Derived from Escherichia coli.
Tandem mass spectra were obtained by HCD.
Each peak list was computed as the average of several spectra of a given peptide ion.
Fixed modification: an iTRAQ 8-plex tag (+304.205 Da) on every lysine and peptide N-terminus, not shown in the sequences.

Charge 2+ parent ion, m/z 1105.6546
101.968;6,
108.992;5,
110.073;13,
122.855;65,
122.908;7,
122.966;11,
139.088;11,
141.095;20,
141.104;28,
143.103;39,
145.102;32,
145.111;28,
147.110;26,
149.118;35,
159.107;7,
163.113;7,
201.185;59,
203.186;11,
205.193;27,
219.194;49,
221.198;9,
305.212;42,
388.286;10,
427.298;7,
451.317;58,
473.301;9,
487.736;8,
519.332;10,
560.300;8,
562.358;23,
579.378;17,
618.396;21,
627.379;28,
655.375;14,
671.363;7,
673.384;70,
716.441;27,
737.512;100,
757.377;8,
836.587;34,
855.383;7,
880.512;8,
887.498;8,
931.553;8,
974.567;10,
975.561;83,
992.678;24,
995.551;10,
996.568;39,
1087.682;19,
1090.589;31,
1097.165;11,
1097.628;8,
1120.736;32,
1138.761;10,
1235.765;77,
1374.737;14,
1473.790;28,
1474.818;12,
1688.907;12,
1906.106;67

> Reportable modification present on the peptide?
Modified: yes (deamidation on N6).

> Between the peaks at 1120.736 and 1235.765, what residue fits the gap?
The gap comes to 115.029. The residue that fits is asparagine (N) with deamidation, residue mass 115.027.

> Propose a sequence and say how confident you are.
KVGVQN[Deamidated]GTTHQK (prob. 99%)

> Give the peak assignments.
110.07: Imm-H; 305.21: tag ion; 451.32: y1; 562.36: y2-NH3; 579.38: y2; 716.44: y3; 737.51: b1; 836.59: b2; 880.51: b11^2; 975.56: y6; 992.68: b4; 1090.59: y7; 1120.74: b5; 1235.77: b6; 1374.74: y10; 1473.79: y11

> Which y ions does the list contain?
y1, y2, y3, y6, y7, y10 and y11.

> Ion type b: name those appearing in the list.
b1, b2, b4, b5, b6 and b11.